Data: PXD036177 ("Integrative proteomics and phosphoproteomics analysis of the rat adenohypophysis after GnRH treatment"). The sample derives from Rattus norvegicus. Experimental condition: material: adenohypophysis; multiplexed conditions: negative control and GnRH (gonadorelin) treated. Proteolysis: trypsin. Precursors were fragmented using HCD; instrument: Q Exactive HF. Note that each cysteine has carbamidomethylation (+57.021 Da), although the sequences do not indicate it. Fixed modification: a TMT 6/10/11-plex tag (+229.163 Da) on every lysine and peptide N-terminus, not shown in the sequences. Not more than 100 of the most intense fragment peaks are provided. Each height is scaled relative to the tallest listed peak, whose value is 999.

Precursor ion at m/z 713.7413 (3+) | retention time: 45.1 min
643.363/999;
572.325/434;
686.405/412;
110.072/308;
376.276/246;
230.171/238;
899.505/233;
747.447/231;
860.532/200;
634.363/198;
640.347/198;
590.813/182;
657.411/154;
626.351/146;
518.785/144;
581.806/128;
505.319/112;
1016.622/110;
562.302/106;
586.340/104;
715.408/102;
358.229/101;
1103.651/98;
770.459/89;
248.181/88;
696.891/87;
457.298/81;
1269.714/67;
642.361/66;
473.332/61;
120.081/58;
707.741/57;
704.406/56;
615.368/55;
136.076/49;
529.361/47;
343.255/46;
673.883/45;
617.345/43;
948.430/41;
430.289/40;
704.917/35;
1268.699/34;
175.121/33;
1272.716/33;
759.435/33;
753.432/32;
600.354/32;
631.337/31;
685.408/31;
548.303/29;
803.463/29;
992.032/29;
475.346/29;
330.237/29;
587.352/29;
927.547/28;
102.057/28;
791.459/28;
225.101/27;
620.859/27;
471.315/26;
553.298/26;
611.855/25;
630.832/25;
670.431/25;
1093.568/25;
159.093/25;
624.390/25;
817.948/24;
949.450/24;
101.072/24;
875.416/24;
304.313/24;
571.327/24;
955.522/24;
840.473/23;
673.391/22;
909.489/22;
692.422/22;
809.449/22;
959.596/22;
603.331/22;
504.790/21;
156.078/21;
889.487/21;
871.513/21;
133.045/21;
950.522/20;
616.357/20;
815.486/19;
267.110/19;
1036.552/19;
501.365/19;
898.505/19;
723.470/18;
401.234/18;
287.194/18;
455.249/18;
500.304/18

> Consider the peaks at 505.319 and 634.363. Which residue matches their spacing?
Gap of 129.044 observed, consistent with residue mass 129.043 for glutamate (E).

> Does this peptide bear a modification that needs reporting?
No, none to report.

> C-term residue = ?
Lysine, symbol K.

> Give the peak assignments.
- y1 +K, 376.276
- y2 +E, 505.319
- y3 +E, 634.363
- y4 +L, 747.447
- y5 +L, 860.532
- y6 +V, 959.596
- y7 +G, 1016.622
- y8 +S, 1103.651
- y9^2 +H, 620.859
- b1 +Q, 358.229
- b2 +L, 471.315
- b3 +D, 586.340
- b5 +AL, 770.459
- b6 +E, 899.505
- b7^2 +H, 518.785
- b8^2 +S, 562.302
- b9^2 +G, 590.813
- b10^2 +V, 640.347
- b11^2 +L, 696.891
- b12^2 +L, 753.432
- b13^2 +E, 817.948
- y3-H2O, 616.357
- y7-NH3^2, 500.304
- y9-H2O^2, 611.855
- b8-H2O^2, 553.298
- b9-H2O^2, 581.806
- b10-H2O^2, 631.337
- a1, 330.237
- a6, 871.513
- p-H2O^3, 707.741
- internal HS, 225.101
- internal EH, 267.110
- imm(Q), 101.072
- imm(E), 102.057
- imm(H), 110.072
- cleaved tag, 230.171

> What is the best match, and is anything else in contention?
QLDALEHSGVLLEEK (almost certain, 99%)

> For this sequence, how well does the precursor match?
The theoretical m/z is 713.7402, which gives an error of +1.5 ppm.

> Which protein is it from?
MICAL-like protein 1 (Micall1, D3ZQL6), residues 686 to 700.

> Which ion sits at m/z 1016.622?
Identity of m/z 1016.622: y7 - the last 7 residues (GVLLEEK), charge 1+.